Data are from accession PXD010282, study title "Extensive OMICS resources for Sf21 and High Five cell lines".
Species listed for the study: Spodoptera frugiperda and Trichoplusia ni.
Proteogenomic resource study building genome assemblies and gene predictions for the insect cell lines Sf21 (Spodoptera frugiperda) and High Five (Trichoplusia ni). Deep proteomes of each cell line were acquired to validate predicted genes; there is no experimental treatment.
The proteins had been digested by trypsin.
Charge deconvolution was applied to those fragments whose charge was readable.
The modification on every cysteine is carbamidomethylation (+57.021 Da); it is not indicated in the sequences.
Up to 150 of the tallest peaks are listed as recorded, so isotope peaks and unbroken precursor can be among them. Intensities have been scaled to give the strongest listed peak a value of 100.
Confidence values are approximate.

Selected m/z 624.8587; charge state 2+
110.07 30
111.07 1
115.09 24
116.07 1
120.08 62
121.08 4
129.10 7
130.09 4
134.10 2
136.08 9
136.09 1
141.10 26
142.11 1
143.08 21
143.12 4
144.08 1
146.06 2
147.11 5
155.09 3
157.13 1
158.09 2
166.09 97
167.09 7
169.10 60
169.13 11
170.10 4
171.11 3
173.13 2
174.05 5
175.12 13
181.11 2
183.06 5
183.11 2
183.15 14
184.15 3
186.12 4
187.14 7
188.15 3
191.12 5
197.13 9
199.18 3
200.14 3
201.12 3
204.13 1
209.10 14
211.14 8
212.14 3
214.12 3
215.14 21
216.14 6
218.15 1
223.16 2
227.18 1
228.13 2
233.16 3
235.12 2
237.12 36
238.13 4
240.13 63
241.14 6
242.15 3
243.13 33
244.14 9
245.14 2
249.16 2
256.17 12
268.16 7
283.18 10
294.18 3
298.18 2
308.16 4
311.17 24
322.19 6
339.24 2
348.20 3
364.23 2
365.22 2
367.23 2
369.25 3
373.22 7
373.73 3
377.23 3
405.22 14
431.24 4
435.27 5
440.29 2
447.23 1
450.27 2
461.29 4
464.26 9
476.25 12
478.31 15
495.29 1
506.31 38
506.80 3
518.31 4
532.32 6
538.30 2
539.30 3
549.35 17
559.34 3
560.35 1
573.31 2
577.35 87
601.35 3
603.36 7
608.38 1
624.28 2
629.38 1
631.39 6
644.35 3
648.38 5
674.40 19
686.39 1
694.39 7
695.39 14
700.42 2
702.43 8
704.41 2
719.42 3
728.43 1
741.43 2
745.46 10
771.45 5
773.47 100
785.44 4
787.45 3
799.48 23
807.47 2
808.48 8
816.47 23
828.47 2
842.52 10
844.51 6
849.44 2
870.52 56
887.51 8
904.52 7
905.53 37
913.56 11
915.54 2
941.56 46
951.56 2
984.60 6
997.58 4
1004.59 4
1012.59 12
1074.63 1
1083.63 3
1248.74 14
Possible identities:
- AALLHAPVPAAAF: 99%
Modifications: none; Matched intensity: 66%; Source protein: DNA helicase (LOC118273940, A0A2H1W000); Location: 945-957; Observed mass: 1247.703 Da; Termini: one end was not made by the enzyme; Stretches of unproven order: none
Ions assigned: 110.07 -> imm H, 111.07 -> imm H isotope, 115.09 -> a2, 120.08 -> imm F, 121.08 -> imm F isotope, 141.10 -> internal-AP-CO, 142.11 -> internal-AP-CO isotope, 143.08 -> b2, 144.08 -> b2 isotope, 166.09 -> y1, 167.09 -> y1 isotope, 169.10 -> internal-AP, 169.13 -> internal-PV-CO, 170.10 -> internal-AP isotope, 181.11 -> internal-HA-CO, 197.13 -> internal-PV, 199.18 -> internal-LL-CO, 209.10 -> internal-HA, 214.12 -> internal-AAA, 227.18 -> internal-LL, 237.12 -> y2, 238.13 -> y2 isotope, 240.13 -> internal-PAA, 241.14 -> internal-PAA isotope, 256.17 -> b3, 268.16 -> internal-APV, 294.18 -> internal-PVP, 308.16 -> y3, 311.17 -> internal-PAAA, 322.19 -> internal-LHA, 364.23 -> internal-LLH, 365.22 -> internal-APVP, 369.25 -> b4, 405.22 -> internal-HAPV, 435.27 -> internal-ALLH, 476.25 -> y5, 478.31 -> a5, 506.31 -> b5, 506.80 -> b11++, 549.35 -> a6, 559.34 -> b6-H2O, 577.35 -> b6, 674.40 -> b7, 773.47 -> b8, 842.52 -> a9, 870.52 -> b9, 913.56 -> a10, 941.56 -> b10, 984.60 -> a11, 1012.59 -> b11, 1083.63 -> b12